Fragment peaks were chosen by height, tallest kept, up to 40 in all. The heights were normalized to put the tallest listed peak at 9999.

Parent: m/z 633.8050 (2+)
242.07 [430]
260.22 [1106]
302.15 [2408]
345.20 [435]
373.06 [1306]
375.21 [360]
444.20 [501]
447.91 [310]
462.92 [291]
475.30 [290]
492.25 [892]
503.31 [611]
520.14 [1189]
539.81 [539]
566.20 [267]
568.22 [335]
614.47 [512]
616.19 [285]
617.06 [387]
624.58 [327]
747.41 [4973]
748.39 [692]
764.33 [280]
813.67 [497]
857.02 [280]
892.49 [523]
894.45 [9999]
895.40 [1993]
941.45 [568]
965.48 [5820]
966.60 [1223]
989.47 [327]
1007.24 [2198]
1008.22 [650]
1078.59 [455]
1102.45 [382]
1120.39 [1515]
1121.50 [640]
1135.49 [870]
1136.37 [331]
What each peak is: y(2) +IK (260.22) | y(3) +D (375.21) | y(4) +Q (503.31) | y(6) +DE (747.41) | y(7) +F (894.45) | y(7)^2 (447.91) | y(8) +A (965.48) | y(9) +L (1078.59) | y(9)^2 (539.81) | y(10) +G (1135.49) | y(10)^2 (568.22) | b(3) +MGL (302.15) | b(4) +A (373.06) | b(5) +F (520.14) | b(7) +DE (764.33) | b(8) +Q (892.49) | b(9) +D (1007.24) | b(10) +I (1120.39) | y(5)-18 (614.47) | b(9)-18 (989.47) | b(10)-18 (1102.45) | a(4) (345.20) | a(5) (492.25) | y(6) iso1 (748.39) | y(7) iso1 (895.40) | y(8) iso1 (966.60) | b(9) iso1 (1008.22) | b(10) iso1 (1121.50) | y(10) iso1 (1136.37)
Putative IDs:
1. MGLAFDEQDIK 0.99
Calculated monoisotopic mass: 1265.5962 Da
Mass error: -0.6 ppm
Intensity explained: 91%
Bonds covered: 9 of 10
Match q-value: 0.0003
Residues whose order the peaks leave open: D6-E7

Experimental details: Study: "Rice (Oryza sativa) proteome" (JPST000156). The sample comes from Oryza sativa. Cleaved with trypsin. What were the spectra measured on? LTQ Orbitrap. Fragments were measured at unit resolution, so match them within 0.5 m/z.